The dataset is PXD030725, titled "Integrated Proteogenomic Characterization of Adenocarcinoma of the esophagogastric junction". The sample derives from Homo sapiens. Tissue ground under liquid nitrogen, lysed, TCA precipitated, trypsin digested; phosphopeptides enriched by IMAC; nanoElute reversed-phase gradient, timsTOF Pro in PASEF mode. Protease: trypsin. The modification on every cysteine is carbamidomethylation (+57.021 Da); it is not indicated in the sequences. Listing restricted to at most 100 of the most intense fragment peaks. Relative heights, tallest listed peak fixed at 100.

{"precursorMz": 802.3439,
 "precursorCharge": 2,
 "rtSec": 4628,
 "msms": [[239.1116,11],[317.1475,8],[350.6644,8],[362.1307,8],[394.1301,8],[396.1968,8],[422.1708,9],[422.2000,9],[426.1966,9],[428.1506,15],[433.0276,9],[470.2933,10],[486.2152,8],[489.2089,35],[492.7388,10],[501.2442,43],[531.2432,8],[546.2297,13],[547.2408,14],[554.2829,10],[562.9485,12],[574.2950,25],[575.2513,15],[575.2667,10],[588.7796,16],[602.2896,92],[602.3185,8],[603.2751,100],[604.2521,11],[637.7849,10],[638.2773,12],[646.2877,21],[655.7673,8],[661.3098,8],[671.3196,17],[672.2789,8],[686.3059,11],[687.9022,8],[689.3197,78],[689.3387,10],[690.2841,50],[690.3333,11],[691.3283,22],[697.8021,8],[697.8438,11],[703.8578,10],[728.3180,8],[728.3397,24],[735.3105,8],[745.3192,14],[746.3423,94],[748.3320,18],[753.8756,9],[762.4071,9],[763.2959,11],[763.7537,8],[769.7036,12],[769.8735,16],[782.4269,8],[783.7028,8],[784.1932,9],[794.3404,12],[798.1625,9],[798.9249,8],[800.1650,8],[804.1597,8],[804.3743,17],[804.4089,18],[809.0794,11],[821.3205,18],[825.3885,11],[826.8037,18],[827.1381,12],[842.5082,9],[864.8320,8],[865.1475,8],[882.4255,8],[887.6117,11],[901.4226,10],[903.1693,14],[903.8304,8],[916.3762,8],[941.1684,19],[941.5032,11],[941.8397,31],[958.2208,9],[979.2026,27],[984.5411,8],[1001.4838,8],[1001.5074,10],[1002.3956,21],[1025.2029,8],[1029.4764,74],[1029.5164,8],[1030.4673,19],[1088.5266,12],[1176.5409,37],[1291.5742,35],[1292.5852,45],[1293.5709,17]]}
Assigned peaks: y3 428.1506 | y8 1002.3956 | b2 239.1116 | b4 489.2089 | b5 602.2896 | b6 689.3197 | b7 746.3423 | b8(2+) 422.2000 | b9 1029.4764 | b10 1176.5409 | b10(2+) 588.7796 | b11 1291.5742 | b11(2+) 646.2877 | b6-18 671.3196 | b7-18 728.3397 | b8-18 825.3885 | a5 574.2950 | a9 1001.4838 | internal PWFD 546.2297 | b11+i 1292.5852
Candidate: HTSYISGPWFDMY, 0.99
Chemical formula: C76H98N16O21S | Calculated monoisotopic mass: 1602.6813 Da | Intensity explained: 39% | Protein: Carnitine O-palmitoyltransferase 2, mitochondrial (CPT2, P23786) | Location: 108-120 | Organism: Homo sapiens | Measured neutral mass: 1602.673 Da | Specificity: one end was not made by the enzyme | Residues whose order the peaks leave open: H1-T2, S3-Y4, M12-Y13